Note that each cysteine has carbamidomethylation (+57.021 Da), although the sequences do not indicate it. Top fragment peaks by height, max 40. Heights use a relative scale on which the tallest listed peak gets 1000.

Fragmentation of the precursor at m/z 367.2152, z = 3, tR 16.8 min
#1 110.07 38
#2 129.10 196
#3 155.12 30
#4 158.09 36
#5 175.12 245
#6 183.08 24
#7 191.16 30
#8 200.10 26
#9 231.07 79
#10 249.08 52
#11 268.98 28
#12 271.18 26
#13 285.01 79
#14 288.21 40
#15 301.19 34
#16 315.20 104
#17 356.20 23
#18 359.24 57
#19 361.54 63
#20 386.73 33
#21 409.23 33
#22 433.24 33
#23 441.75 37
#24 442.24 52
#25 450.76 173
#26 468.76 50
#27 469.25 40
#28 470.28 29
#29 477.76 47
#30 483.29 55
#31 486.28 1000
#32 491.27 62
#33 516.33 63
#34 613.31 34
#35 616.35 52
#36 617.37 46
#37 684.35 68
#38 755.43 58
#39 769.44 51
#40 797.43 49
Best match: KAQREQAIR (prob. 0.99)
Modifications: none
Formula: C45H82N18O14
Intensity explained: 61%
Source protein: Large ribosomal subunit protein eL24 (Rpl24, Q8BP67)
Position in protein: 102-110
Species: Mus musculus
Observed mass: 1098.624 Da
Order not fixed by the main ion series: E5-Q6
Peak labels: y1-17 158.09, y1 175.12, int AQ 200.10, y2-17 271.18, y2 288.21, int AQR 356.20, y3 359.24, precursor-17^3+ 361.54, y6^2+ 386.73, y7-18^2+ 441.75, y7-17^2+ 442.24, y7^2+ 450.76, y4-17 470.28, y8-17^2+ 477.76, y8^2+ 486.28, y5 616.35, y6-17 755.43

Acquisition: The sample derives from Mus musculus. The sample: material: hematopoietic stem cells. Protein digestion was performed with trypsin. Recorded on Orbitrap Fusion Lumos.